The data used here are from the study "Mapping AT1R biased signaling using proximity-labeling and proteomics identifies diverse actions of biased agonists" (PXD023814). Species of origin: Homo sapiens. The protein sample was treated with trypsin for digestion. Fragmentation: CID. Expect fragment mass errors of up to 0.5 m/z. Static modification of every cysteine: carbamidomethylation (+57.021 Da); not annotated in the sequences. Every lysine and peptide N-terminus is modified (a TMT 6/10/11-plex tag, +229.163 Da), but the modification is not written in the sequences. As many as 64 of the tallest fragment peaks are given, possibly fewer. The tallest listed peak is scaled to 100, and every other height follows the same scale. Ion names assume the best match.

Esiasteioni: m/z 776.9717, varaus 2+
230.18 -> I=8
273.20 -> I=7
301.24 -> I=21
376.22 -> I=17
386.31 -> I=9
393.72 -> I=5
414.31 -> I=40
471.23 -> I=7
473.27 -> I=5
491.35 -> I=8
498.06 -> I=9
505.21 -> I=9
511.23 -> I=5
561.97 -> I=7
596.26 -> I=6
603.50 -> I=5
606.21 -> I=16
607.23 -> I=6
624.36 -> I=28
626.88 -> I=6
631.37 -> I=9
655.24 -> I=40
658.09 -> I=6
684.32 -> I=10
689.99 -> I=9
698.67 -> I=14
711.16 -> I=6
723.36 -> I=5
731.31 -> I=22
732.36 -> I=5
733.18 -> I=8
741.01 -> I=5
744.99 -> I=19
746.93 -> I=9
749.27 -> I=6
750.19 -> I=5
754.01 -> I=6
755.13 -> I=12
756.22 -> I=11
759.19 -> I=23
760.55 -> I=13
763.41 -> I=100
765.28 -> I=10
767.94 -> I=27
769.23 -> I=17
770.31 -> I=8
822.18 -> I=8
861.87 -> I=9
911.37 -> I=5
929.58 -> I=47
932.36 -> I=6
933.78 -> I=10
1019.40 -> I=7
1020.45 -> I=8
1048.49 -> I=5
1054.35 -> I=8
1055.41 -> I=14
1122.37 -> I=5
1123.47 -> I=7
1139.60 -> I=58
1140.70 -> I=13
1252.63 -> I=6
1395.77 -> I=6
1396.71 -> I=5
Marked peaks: 1139.60 (y(8)), 929.58 (y(6)), 414.31 (b(2)), 624.36 (b(4)), 767.94 (p-18^2), 731.31 (y(4)), 301.24 (b(1)), 376.22 (y(1)), 606.21 (b(4)-18), 1140.70 (y(8) isotope), 386.31 (a(2)), 505.21 (y(2)), 273.20 (a(1)), 607.23 (b(4)-18 isotope), 596.26 (a(4)), 1252.63 (y(9)), 626.88 (y(9)^2), 911.37 (y(6)-18), 732.36 (y(4) isotope), 511.23 (b(3)), 1048.49 (b(8))
Interpretation: ALPLPTPEEK
Probability correct: 99%
Modifications: only the fixed ones; Calculated mass: 1551.9278 Da; Explained intensity: 42%; Backbone bonds with an ion: 7 of 9; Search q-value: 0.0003; Species: Homo sapiens; Observed mass: 1551.929 Da; Residues whose order the peaks leave open: P5-T6, P7-E8